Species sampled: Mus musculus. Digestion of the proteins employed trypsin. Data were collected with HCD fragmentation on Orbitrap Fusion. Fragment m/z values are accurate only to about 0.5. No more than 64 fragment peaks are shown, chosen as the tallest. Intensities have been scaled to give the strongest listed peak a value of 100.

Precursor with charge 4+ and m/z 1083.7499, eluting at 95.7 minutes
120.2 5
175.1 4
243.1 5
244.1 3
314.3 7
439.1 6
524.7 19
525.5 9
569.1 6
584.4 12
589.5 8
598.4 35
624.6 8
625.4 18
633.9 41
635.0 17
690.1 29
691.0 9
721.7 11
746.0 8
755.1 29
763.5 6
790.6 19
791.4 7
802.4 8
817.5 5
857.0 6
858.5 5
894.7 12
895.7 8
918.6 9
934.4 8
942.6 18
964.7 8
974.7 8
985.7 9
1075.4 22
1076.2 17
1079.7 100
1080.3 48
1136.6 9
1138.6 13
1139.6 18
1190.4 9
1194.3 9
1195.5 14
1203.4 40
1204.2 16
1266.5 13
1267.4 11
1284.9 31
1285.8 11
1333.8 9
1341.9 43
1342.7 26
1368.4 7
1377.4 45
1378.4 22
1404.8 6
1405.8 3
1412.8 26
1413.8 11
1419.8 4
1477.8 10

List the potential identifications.
QMREMEENFALEAANYQDTIGRLQDEIQNMKEEMAR
Confidence: secure, 99%

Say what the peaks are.
175.1 (y1 +R), 763.5 (y6), 625.4 (y10++), 974.7 (y16++), 1203.4 (y20++), 1284.9 (y21++ +Y), 857.0 (y21+++), 1341.9 (y22++ +N), 894.7 (y22+++), 1377.4 (y23++ +A), 918.6 (y23+++), 1412.8 (y24++ +A), 934.4 (b7), 524.7 (b8++ +N), 1195.5 (b9 +F), 598.4 (b9++), 1266.5 (b10 +A), 633.9 (b10++), 755.1 (b12++ +LE), 790.6 (b13++ +A), 964.7 (b16++ +ANY), 1477.8 (b25++), 1190.4 (b30+++), 243.1 (b2-NH3), 690.1 (b11++ or y11++), 1136.6 (b19++ or y9), 120.2 (F immonium), 1267.4 (b10 13C)

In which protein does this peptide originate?
Vimentin (Vim, P20152), residues 343 to 378.

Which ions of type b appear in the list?
b7, b8, b9, b10, b12, b13, b16, b25 and b30.

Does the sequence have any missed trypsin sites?
3 missed, following R3, R22 and K31.

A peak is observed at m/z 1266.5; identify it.
At m/z 1266.5 the ion is b10, which denotes the first 10 residues (QMREMEENFA), charge 1+.